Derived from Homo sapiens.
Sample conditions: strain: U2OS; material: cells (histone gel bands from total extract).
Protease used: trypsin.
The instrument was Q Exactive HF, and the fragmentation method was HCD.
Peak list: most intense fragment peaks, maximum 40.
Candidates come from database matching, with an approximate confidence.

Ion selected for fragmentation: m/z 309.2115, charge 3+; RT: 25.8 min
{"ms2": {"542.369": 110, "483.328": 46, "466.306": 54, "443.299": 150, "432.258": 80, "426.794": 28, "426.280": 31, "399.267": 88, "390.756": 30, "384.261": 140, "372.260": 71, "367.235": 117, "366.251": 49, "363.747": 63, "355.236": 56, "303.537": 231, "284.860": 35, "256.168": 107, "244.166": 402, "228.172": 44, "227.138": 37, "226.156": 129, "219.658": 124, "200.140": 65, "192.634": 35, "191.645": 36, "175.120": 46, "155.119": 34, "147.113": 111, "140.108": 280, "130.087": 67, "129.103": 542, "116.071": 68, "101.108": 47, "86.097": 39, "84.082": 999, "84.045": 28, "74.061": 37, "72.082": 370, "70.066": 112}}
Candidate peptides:
- KPKTVKPK - almost certain
PTMs: none | Formula: C43H80N12O10 | Matched intensity: 65%
Interpreted peaks: 70.066 (imm P), 72.082 (imm V), 74.061 (y1(2+)), 84.082 (imm K-17), 101.108 (a1), 129.103 (y1-18), 130.087 (y1-17), 147.113 (y1), 226.156 (b2), 227.138 (y2-17), 244.166 (y2), 303.537 (prec-17(3+)), 355.236 (y3-17), 372.260 (y3), 390.756 (y7-17(2+)), 399.267 (y7(2+))